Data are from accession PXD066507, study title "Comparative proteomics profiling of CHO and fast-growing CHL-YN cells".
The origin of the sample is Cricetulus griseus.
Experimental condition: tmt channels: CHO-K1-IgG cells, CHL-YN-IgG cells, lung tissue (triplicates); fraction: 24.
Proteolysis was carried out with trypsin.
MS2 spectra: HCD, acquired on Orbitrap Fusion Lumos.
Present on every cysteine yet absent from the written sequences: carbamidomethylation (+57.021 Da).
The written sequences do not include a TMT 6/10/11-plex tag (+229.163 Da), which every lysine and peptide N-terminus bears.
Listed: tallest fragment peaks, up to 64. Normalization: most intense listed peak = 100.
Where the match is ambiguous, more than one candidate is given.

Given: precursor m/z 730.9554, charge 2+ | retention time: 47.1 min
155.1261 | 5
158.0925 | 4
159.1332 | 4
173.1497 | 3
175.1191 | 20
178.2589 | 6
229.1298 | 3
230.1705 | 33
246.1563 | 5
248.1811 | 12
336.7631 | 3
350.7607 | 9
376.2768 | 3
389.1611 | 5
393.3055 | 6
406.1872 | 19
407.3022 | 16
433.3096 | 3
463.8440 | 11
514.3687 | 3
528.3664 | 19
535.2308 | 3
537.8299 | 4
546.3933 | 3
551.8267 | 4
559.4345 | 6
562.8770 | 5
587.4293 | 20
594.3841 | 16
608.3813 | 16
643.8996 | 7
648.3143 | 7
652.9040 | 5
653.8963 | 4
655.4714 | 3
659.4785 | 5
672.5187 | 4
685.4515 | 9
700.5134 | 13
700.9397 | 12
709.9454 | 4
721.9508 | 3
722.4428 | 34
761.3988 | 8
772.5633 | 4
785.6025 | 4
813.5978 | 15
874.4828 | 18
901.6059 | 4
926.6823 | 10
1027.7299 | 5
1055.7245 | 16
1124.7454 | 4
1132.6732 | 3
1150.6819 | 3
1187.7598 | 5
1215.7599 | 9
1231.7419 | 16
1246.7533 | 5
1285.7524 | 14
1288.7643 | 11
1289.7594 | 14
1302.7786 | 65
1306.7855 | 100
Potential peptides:
#1 KLILECAR (99%)
Mods: only the fixed ones
Error: +0.8 ppm
Intensity explained: 45%
Bonds covered: 7 of 7
Protein match: Transketolase (Tkt, G3GUU5)
Location: 543-550
Protein's organism: Cricetulus griseus
Precursor neutral mass: 1459.896 Da
Residues the ladder does not order: none
Explained peaks:
| m/z | ion |
|---|---|
| 175.1191 | y1 +R |
| 246.1563 | y2 +A |
| 406.1872 | y3 +C |
| 535.2308 | y4 +E |
| 648.3143 | y5 +L |
| 761.3988 | y6 +I |
| 874.4828 | y7 +L |
| 587.4293 | b1 +K |
| 700.5134 | b2 +L |
| 813.5978 | b3 +I |
| 926.6823 | b4 +L |
| 463.8440 | b4(2+) |
| 1055.7245 | b5 +E |
| 528.3664 | b5(2+) |
| 1215.7599 | b6 +C |
| 608.3813 | b6(2+) |
| 643.8996 | b7(2+) +A |
| 158.0925 | y1-NH3 |
| 229.1298 | y2-NH3 |
| 389.1611 | y3-NH3 |
| 559.4345 | a1 |
| 672.5187 | a2 |
| 785.6025 | a3 |
| 1027.7299 | a5 |
| 1187.7598 | a6 |
| 721.9508 | prec-H2O(2+) |
| 722.4428 | prec-NH3(2+) |
| 230.1705 | tag ion |